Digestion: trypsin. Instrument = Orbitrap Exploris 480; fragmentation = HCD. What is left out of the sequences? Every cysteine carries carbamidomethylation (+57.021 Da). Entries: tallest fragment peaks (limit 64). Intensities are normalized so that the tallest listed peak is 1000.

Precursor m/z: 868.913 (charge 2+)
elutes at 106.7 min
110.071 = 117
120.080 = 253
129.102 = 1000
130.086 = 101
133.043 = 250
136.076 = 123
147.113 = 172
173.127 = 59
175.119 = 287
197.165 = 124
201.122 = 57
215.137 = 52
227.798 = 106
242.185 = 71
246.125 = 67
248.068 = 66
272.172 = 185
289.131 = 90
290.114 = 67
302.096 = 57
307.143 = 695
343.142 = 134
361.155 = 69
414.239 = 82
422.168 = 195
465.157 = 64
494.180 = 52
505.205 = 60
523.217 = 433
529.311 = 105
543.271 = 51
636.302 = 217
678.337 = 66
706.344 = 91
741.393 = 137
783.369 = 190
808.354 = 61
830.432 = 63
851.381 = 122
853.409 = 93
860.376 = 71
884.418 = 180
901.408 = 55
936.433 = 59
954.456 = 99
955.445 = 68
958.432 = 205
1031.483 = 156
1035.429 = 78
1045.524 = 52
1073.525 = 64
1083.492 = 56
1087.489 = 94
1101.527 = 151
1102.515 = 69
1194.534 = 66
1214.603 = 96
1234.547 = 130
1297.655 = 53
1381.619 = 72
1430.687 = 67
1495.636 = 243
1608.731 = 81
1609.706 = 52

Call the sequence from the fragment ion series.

Taking the precursor at m/z 868.913 with its charge of 2+, we get a neutral mass of 1735.811 Da.

Take water plus a proton (19.018) as the start and read the y series from the C-terminus:
y1 147.113: +128.095 = K
y2 307.143: +160.030 = C(+57.02)
y3 422.168: +115.025 = D
y4 523.217: +101.049 = T
y5 636.302: +113.085 = L/I
y6 783.369: +147.067 = F
y7 884.418: +101.049 = T
y8 1031.483: +147.065 = F
y9 1194.534: +163.051 = Y
y? 1495.636: +301.102 = maybe D + W; order not shown
y? 1608.731: +113.095 = L/I
The last y ion falls 128.09 short of MH+, which corresponds to K

b ions, from the N-terminus, starting at a proton (1.007):
b2 242.185: +241.178 = maybe K + L/I; order not shown
b4 414.239: +172.054 = maybe D + G; order not shown
b5 543.271: +129.032 = E
b6 706.344: +163.073 = Y
b7 853.409: +147.065 = F
b8 954.456: +101.047 = T
b9 1101.527: +147.071 = F
b10 1214.603: +113.076 = L/I
b12 1430.687: +216.084 = maybe D + T, or E + S; order not shown
Gap from the last b ion to MH+ - H2O: 288.12 = maybe C(+57.02) + K; order not shown

The steps fix KL<gap 172.054>EYFTFLTDCK, where a mass stands for residues that they leave open. L = Leu or Ile.

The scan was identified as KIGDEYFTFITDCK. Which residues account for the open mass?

- GD: calculated 172.048, observed 172.054
Its calculated mass is 1735.813 Da, and the precursor gives 1735.811.

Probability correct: 0.99
Ions assigned:
120.080: Imm-F
129.102: y1-H2O
130.086: y1-NH3
133.043: Imm-C(cam)
136.076: Imm-Y
147.113: y1
215.137: internal IT
242.185: b2
289.131: y2-H2O
290.114: y2-NH3
302.096: internal GDE
307.143: y2
414.239: b4
422.168: y3
465.157: internal GDEY
505.205: y4-H2O
523.217: y4
543.271: b5
636.302: y5
706.344: b6
783.369: y6
853.409: b7
884.418: y7
936.433: b8-H2O
954.456: b8
1031.483: y8
1073.525: a9
1101.527: b9
1194.534: y9
1214.603: b10
1297.655: b11-H2O
1430.687: b12
1495.636: y12
1608.731: y13